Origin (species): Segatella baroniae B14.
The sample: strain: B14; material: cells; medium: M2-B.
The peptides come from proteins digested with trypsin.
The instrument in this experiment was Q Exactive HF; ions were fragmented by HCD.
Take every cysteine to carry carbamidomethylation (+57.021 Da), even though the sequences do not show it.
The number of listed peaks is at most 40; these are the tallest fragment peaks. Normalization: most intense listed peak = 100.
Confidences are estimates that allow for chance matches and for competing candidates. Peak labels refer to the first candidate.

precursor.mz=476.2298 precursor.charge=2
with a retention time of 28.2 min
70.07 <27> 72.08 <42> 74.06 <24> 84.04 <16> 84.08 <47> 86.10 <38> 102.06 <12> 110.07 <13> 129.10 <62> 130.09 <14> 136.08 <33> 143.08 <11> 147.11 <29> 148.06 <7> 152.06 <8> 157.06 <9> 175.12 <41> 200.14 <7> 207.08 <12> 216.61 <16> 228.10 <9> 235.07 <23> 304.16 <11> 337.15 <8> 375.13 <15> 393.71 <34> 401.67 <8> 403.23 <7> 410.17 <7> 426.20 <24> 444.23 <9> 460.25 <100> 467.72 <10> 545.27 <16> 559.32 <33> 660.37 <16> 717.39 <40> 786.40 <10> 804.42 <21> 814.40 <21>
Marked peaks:
m/z 175.12: y1
m/z 304.16: y2
m/z 403.23: y3
m/z 460.25: y4
m/z 559.32: y5
m/z 660.37: y6
m/z 717.39: y7
m/z 804.42: y8
m/z 235.07: b2
m/z 393.71: y8-H2O++
m/z 228.10: b3-CH4SO
m/z 375.13: b4-H2O
m/z 207.08: a2
m/z 444.23: prec-CH4SO++
m/z 467.72: prec-NH3++
m/z 72.08: immonium V
m/z 74.06: immonium T
m/z 84.04: immonium E-H2O
m/z 102.06: immonium E
Possible peptides: {"M(+15.99)SGTVGVER": "99%"}
Elemental formula: C37H66N12O15S
Error: -4.3 ppm
Share of listed intensity explained: 54%
Bonds covered: 8 of 8
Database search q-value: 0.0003
Protein: Large ribosomal subunit protein bL19 (rplS, D8E022)
Observed mass: 950.445 Da
Order taken from the database: none